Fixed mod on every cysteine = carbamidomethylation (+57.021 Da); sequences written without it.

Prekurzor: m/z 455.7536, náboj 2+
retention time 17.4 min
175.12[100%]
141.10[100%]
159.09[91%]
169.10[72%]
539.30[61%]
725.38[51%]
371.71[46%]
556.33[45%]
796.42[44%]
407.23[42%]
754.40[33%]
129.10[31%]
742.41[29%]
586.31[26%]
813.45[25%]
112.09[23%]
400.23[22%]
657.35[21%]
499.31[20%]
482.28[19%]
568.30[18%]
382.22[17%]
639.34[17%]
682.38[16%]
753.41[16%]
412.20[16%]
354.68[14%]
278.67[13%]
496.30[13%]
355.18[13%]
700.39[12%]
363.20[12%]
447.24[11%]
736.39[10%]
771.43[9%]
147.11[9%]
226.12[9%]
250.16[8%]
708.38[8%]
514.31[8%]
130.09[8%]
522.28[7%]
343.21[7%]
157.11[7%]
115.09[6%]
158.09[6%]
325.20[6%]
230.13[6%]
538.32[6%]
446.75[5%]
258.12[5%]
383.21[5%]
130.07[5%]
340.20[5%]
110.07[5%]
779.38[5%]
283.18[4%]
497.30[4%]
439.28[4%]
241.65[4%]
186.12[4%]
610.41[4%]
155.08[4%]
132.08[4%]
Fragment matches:
ion	m/z
y1 +R	175.12
y4 +PAR	499.31
y4(2+)	250.16
y5 +G	556.33
y5(2+)	278.67
y6 +W	742.41
y6(2+)	371.71
y7 +A	813.45
y7(2+)	407.23
b2 +PA	169.10
b3 +W	355.18
b4 +G	412.20
b7 +PAR	736.39
y1-H2O	157.11
y1-NH3	158.09
y4-NH3	482.28
y4-NH3(2+)	241.65
y5-NH3	539.30
y6-NH3	725.38
y6-NH3(2+)	363.20
y7-NH3	796.42
a2	141.10
precursor-H2O(2+)	446.75
precursor-NH3(2+)	447.24
internal-GP	155.08
internal-GPA	226.12
internal-AW-CO	230.13
internal-AW	258.12
internal-PAR	325.20
internal-GPAR	382.22
imm(R-NH3)	112.09
imm(W)	159.09
Possible peptides:
1. PAWGPARR, probability 98%
Modified residues: none; Elemental formula: C41H63N15O9; Calculated mass: 909.4933 Da; Bond coverage: 5 of 7; Order taken from the database: P5-R7

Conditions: Sample details: run type: standard. Acquired with HCD fragmentation. These are synthetic peptides, not a digest.